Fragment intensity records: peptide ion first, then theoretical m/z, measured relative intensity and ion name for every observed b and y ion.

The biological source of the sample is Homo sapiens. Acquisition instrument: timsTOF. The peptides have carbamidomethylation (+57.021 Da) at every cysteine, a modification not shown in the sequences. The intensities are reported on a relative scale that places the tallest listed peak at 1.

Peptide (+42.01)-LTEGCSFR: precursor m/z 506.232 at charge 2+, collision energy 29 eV
626.271;1.00 y5 / 856.362;0.51 y7 / 257.150;0.45 b2 / 755.314;0.44 y6 / 409.219;0.28 y3 / 322.187;0.25 y2
569.250;0.15 y4

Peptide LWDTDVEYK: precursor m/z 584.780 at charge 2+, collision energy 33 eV
869.389;1.00 y7 / 754.362;0.67 y6 / 859.383;0.44 b7 / 310.176;0.37 y2 / 1055.468;0.33 y8 / 538.287;0.30 y4
653.314;0.26 y5 / 300.171;0.25 b2 / 439.219;0.25 y3 / 730.341;0.24 b6 / 631.272;0.21 b5

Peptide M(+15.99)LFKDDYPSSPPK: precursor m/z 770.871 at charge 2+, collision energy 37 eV
408.195;1.00 b3 / 428.250;0.98 y4 / 341.218;0.78 y3 / 1005.452;0.55 y9 / 1280.616;0.54 y11 / 890.425;0.51 y8
766.344;0.49 b6 / 612.335;0.45 y6 / 1133.547;0.42 y10 / 775.398;0.35 y7 / 929.407;0.32 b7 / 1200.524;0.22 b10
651.317;0.17 b5

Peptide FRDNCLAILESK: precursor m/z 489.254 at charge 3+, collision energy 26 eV
660.393;1.00 y6 / 589.356;0.86 y5 / 439.203;0.79 b7^2 / 877.398;0.74 b7 / 533.247;0.73 b4 / 693.277;0.50 b5
806.361;0.38 b6 / 467.257;0.34 y8^2 / 476.271;0.24 y4

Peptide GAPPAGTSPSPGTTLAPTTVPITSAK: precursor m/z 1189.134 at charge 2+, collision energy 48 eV
823.394;1.00 b10 / 639.310;0.63 b8 / 323.171;0.48 b4 / 1085.620;0.45 y11 / 816.483;0.42 y8 / 1014.583;0.31 y10
616.366;0.19 y6

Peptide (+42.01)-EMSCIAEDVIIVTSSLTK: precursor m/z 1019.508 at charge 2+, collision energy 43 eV
1060.661;1.00 y10 / 1303.591;0.94 b11 / 248.160;0.90 y2 / 535.309;0.86 y5 / 390.133;0.82 b3 / 1077.423;0.80 b9
734.285;0.78 b6 / 848.509;0.78 y8 / 663.248;0.71 b5 / 1190.507;0.68 b10 / 636.356;0.63 y6 / 303.101;0.59 b2
550.164;0.59 b4 / 735.425;0.54 y7 / 1402.659;0.46 b12 / 361.245;0.37 y3 / 1375.768;0.37 y13 / 961.593;0.37 y9
1304.731;0.30 y12 / 1175.688;0.28 y11 / 978.354;0.24 b8 / 863.327;0.22 b7

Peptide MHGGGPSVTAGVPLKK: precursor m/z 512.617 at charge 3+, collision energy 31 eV
485.345;1.00 y4 / 641.434;0.73 y6 / 624.256;0.66 b7 / 952.431;0.65 b11 / 269.107;0.57 b2 / 712.472;0.44 y7
813.519;0.38 y8 / 407.263;0.38 y8^2 / 326.128;0.33 b3 / 275.208;0.32 y2 / 412.690;0.32 b9^2 / 440.171;0.31 b5
537.224;0.19 b6 / 1051.499;0.18 b12 / 824.372;0.15 b9 / 1096.672;0.12 y11 / 383.150;0.11 b4 / 388.292;0.10 y3
912.588;0.10 y9 / 723.324;0.08 b8